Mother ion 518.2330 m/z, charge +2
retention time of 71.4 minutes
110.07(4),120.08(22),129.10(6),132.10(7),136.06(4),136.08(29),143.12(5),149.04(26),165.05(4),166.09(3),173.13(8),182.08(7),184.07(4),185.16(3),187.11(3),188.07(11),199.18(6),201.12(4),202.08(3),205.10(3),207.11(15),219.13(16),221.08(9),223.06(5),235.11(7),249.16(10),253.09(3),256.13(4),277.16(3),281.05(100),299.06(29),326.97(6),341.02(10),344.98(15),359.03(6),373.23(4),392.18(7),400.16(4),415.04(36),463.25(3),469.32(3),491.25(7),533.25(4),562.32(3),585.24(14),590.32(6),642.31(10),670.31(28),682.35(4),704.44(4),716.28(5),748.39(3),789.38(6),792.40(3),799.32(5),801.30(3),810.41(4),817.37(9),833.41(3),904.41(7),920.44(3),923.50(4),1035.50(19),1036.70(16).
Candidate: DHFNAMTSL (strong)
Mods: none; Precursor error: +2.2 ppm; Intensity explained: 13%; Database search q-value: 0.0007; Organism: Homo sapiens; Residues the ladder does not order: D1-H2, N4-A5
Peak identities:
110.07: imm H
120.08: imm F
132.10: y1
201.12: y2-18
219.13: y2
253.09: b2
400.16: b3
585.24: b5
716.28: b6
799.32: b7-18

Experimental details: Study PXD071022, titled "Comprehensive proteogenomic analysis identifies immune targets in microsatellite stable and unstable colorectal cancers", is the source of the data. The sample originates from Homo sapiens. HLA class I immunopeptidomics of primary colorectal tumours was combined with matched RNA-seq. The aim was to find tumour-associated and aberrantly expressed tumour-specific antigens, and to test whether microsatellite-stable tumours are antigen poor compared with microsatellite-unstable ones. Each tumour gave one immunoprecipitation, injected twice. Experimental condition: material: primary tumor tissue (colon); clinical group: colorectal adenocarcinoma; extract: HLA class I peptides (W6/32 immunoprecipitation). No protease step here; the peptides were measured undigested. Spectra were acquired on Orbitrap Ascend.